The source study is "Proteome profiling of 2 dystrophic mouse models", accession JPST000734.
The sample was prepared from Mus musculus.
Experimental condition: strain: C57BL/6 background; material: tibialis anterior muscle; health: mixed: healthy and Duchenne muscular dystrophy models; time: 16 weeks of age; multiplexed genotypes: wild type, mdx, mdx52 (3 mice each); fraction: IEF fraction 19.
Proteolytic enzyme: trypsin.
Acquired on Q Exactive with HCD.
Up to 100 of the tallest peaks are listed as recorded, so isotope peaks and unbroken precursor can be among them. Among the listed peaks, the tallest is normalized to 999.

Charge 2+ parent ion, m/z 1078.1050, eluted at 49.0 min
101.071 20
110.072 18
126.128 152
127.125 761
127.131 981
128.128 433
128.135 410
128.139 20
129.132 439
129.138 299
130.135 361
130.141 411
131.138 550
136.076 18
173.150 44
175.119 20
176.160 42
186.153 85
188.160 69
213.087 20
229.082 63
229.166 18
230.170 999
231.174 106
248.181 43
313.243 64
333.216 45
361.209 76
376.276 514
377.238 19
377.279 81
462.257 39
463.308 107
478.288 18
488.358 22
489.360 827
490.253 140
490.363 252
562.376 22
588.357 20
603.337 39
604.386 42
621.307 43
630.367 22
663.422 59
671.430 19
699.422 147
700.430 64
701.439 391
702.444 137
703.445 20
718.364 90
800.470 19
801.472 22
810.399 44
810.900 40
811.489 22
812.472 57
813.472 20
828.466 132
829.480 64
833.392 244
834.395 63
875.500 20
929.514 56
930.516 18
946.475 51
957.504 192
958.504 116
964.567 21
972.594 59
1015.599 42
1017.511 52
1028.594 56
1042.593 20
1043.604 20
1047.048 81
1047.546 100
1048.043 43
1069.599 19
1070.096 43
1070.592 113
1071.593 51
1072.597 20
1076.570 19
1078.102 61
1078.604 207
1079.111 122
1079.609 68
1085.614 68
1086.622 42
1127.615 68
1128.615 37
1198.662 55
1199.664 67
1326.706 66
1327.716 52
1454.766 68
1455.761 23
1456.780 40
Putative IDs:
#1 [TMT6plex]-QLK[Succinyl]EELGAQQPDLK[TMT6plex], 0.90
Molecular formula: C89[13C]8H161N21[15N]2O31
Bonds covered: 10 of 13
Peak annotations: 101.07 is Q immonium, 126.13 is reporter, 127.13 is reporter, 127.13 is reporter, 128.13 is reporter, 128.14 is reporter, 128.14 is reporter, 129.13 is reporter, 129.14 is reporter, 130.14 is reporter, 130.14 is reporter, 131.14 is reporter, 213.09 is int PD, 230.17 is cleaved tag, 231.17 is cleaved tag M+1, 376.28 is y1, 377.28 is y1 M+1, 489.36 is y2, 490.36 is y2 M+1, 604.39 is y3, 671.43 is a3, 699.42 is b3, 700.43 is b3 M+1, 701.44 is y4, 702.44 is y4 M+1, 703.45 is y4 M+2, 800.47 is a4, 811.49 is y5-H2O, 812.47 is y5-NH3, 813.47 is y5-NH3 M+1, 828.47 is b4, 929.51 is a5, 930.52 is a5 M+1, 957.50 is b5, 958.50 is b5 M+1, 1028.59 is y7, 1042.59 is a6, 1043.60 is a6 M+1, 1069.60 is p-NH3++, 1070.10 is p-NH3++ M+1, 1070.59 is b6, 1071.59 is b6 M+1, 1072.60 is b6 M+2, 1078.10 is p++, 1085.61 is y8, 1086.62 is y8 M+1, 1127.62 is b7, 1128.62 is b7 M+1, 1326.71 is b9, 1327.72 is b9 M+1, 1454.77 is b10, 1455.76 is b10 M+1, 1456.78 is y11